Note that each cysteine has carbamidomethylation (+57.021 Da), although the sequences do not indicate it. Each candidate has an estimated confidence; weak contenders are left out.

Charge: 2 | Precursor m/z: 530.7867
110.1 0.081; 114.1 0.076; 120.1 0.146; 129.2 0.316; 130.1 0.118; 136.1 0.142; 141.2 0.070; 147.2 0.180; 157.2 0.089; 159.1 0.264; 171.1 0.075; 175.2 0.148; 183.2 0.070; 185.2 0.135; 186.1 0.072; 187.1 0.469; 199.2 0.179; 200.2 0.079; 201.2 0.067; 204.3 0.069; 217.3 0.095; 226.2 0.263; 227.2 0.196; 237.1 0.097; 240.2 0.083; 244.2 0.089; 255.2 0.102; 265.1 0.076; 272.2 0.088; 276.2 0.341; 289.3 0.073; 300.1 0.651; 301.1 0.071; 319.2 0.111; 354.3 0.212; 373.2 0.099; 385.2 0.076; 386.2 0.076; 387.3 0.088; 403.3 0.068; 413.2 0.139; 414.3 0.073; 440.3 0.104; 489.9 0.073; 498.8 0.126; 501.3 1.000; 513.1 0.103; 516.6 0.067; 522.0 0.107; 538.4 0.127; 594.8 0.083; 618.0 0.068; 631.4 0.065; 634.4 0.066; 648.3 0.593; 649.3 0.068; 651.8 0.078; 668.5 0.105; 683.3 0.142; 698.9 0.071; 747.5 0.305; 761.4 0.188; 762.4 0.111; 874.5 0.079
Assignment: DALLFPQKE
Assignment confidence: confident, 99%
PTMs: none
Elemental formula: C49H77N11O15
Mass error: -1.1 ppm
Backbone bonds with an ion: 5 of 8
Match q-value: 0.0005
Fragment annotation:
imm(F) 120.1
a2 159.1
b2 187.1
a3 272.2
y2 276.2
b3 300.1
a4 385.2
y3-NH3 387.3
b4 413.2
y4 501.3
prec-H2O^2 522.0
y5-NH3 631.4
y5 648.3
y5 M+1 649.3
y6 761.4
y6 M+1 762.4
y7 874.5

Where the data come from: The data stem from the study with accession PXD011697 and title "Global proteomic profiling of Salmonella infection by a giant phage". Sample conditions: organism: Salmonella enterica serovar Typhimurium; material: cells; medium: M9CA medium with glucose. For digestion, trypsin was used. Mass spectrometer used: Orbitrap Fusion Lumos. Fragment masses are of low resolution, good to about 0.5 m/z.